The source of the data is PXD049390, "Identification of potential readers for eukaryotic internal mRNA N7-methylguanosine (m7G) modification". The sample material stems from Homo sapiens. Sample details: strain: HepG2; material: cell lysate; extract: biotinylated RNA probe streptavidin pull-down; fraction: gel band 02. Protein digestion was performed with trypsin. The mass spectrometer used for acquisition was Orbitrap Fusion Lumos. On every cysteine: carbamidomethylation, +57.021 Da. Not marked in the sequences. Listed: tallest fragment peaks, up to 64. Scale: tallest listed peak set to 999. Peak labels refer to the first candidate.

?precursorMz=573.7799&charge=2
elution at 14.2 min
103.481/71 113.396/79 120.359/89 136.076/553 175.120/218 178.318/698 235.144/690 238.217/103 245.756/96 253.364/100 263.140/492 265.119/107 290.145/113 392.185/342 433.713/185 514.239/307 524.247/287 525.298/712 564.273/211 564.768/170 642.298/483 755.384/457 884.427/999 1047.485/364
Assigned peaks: 175.12 -> y1 | 290.15 -> y2 | 514.24 -> y4 | 642.30 -> y5 | 755.38 -> y6 | 884.43 -> y7 | 1047.49 -> y8 | 524.25 -> y8 2+ | 263.14 -> b2 | 392.19 -> b3 | 433.71 -> y7-H2O 2+ | 235.14 -> a2 | 136.08 -> imm. Y
Top candidate: VYELQSHDR, near certain, 99%
Modifications: none | Matched intensity: 69% | Protein match: Zinc finger protein 106 (ZNF106, Q9H2Y7) | Position in protein: 1764-1772 | Taxon: Homo sapiens